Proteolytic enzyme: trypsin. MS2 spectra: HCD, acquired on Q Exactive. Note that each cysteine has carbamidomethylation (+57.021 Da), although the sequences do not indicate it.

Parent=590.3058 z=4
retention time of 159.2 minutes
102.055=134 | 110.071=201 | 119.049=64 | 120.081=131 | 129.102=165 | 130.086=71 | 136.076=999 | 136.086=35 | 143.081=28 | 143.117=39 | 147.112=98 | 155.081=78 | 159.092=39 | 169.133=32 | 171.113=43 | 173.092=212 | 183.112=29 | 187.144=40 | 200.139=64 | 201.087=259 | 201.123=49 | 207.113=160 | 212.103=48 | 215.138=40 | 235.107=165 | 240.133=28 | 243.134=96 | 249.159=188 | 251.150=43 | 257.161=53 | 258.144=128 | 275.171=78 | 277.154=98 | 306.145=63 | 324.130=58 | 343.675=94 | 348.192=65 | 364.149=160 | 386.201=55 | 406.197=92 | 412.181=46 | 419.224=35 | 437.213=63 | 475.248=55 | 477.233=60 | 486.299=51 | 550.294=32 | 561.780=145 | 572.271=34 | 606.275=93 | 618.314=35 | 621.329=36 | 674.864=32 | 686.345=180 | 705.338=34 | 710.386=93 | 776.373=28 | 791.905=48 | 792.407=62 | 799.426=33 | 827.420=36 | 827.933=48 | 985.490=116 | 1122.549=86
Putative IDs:
  AEYLEVAYALIHGELPNAEQK: almost certain
Modified residues: none | Chemical formula: C107H164N26O34 | Matched intensity: 88% | Backbone bonds with an ion: 16 of 20 | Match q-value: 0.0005 | Neutral mass: 2357.194 Da | Residues the ladder does not order: A1-E2, G13-E14, P16-N17, A18-E19
Interpreted peaks:
102.055=134 = immonium E | 110.071=201 = immonium H | 119.049=64 = ? | 120.081=131 = ? | 129.102=165 = y1-H2O+ | 130.086=71 = y1-NH3+ | 136.076=999 = immonium Y | 136.086=35 = ? | 143.081=28 = ? | 143.117=39 = VA-CO internal | 147.112=98 = y1+ | 155.081=78 = ? | 159.092=39 = ? | 169.133=32 = ? | 171.113=43 = VA internal | 173.092=212 = a2+ | 183.112=29 = ? | 187.144=40 = ? | 200.139=64 = ? | 201.087=259 = b2+ | 201.123=49 = ? | 207.113=160 = AY-CO internal | 212.103=48 = PN internal | 215.138=40 = LE-CO internal | 235.107=165 = AY internal | 240.133=28 = ? | 243.134=96 = LE internal | 249.159=188 = YL-CO internal | 251.150=43 = IH internal | 257.161=53 = y2-H2O+ | 258.144=128 = y2-NH3+ | 275.171=78 = y2+ | 277.154=98 = YL internal | 306.145=63 = AYA internal | 324.130=58 = HGE internal | 343.675=94 = y6++ | 348.192=65 = YAL internal | 364.149=160 = b3+ | 386.201=55 = y3-H2O+ | 406.197=92 = EYL internal | 412.181=46 = PNAE internal | 419.224=35 = AYAL internal | 437.213=63 = IHGE internal | 475.248=55 = y4+ | 477.233=60 = b4+ | 486.299=51 = ? | 550.294=32 = ? | 561.780=145 = y10++ | 572.271=34 = y5-NH3+ | 606.275=93 = b5+ | 618.314=35 = y11++ | 621.329=36 = ? | 674.864=32 = y12++ | 686.345=180 = y6+ | 705.338=34 = b6+ | 710.386=93 = y13++ | 776.373=28 = b7+ | 791.905=48 = y14++ | 792.407=62 = y14++ 13C | 799.426=33 = y7+ | 827.420=36 = y15++ | 827.933=48 = b15-H2O++ | 985.490=116 = y9+ | 1122.549=86 = y10+